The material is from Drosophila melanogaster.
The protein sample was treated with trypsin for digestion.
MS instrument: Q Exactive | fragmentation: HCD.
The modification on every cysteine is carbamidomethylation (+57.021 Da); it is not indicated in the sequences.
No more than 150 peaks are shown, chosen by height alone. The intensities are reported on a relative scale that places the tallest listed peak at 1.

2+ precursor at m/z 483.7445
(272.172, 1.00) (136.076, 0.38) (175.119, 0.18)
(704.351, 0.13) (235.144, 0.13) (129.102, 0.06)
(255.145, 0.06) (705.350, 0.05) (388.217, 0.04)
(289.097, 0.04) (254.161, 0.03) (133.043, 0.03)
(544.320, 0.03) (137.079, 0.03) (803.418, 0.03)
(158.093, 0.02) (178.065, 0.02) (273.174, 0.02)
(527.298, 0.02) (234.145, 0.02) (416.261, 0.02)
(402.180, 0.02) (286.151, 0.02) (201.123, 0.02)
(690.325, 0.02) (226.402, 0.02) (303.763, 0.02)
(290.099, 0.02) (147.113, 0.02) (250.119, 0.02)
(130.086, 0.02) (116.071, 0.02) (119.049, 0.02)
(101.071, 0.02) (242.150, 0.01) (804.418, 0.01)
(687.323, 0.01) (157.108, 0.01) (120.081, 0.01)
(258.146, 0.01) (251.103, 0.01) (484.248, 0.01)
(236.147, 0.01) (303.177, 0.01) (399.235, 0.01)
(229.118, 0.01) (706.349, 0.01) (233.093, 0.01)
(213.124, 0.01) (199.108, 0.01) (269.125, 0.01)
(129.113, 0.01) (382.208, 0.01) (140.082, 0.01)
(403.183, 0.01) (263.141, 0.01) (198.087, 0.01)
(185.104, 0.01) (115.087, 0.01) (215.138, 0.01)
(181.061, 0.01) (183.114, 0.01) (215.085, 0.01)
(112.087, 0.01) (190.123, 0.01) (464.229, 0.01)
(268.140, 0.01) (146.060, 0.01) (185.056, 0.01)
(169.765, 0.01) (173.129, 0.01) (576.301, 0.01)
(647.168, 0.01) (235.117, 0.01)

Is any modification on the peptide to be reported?
None to report.

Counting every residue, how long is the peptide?
7 residues.

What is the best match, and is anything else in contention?
1) YVCQLQR - very strong

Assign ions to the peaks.
175.12 [y1], 303.18 [y2], 416.26 [y3], 544.32 [y4], 704.35 [y5], 803.42 [y6], 263.14 [b2], 157.11 [y1-H2O], 158.09 [y1-NH3], 286.15 [y2-NH3], 399.24 [y3-NH3], 527.30 [y4-NH3], 687.32 [y5-NH3], 235.14 [a2], 402.18 [internal-CQL], 101.07 [Imm-Q], 112.09 [Imm-R-NH3], 129.11 [Imm-R], 133.04 [Imm-C(cam)], 136.08 [Imm-Y], 137.08 [Imm-Y iso1], 236.15 [a2 iso1], 403.18 [internal-CQL iso1], 705.35 [y5 iso1], 706.35 [y5 iso2], 804.42 [y6 iso1]

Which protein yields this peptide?
Large ribosomal subunit protein mL43 (mRpL43, Q9W1L1), residues 24 to 30.

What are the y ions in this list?
y1, y2, y3, y4, y5 and y6.

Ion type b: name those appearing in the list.
b2.